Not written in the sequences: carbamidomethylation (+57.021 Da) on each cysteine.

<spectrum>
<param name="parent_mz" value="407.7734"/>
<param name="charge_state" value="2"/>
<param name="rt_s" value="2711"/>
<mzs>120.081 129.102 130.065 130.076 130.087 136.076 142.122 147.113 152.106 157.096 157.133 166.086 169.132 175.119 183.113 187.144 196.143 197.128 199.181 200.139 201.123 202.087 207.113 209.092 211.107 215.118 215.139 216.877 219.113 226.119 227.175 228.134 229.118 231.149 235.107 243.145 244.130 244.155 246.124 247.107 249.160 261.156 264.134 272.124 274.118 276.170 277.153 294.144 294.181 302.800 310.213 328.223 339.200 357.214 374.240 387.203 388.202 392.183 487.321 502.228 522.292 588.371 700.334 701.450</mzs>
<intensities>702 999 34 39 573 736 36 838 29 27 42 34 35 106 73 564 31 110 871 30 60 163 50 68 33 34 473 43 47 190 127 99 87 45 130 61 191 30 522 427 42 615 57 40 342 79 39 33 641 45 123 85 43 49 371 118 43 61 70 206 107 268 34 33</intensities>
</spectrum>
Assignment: LITIINK [very high, 99%]
PTMs: none; Mass error: -0.2 ppm; Bonds covered: 6 of 6; Protein match: Potassium channel protein (PMI2117, B4F1C7); Protein's organism: Proteus mirabilis; Neutral mass: 813.532 Da; Order not shown by the fragments: none
Labelled peaks:
y1-H2O 129.10
y1-NH3 130.09
y1 147.11
a2 199.18
b2 227.18
y2-H2O 243.15
y2-NH3 244.13
y2 261.16
b3-H2O 310.21
b3 328.22
y3-NH3 357.21
y3 374.24
y4 487.32
y5 588.37
y6 701.45

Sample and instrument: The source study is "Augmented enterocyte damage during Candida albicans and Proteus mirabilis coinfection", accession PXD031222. Species in the dataset: Candida albicans and Proteus mirabilis HI4320. The sample: strain: HI4320; medium: KBM cell culture medium; treatment: none (unconditioned medium); time: 5 h. enzyme=trypsin. Analysis was carried out on Q Exactive HF.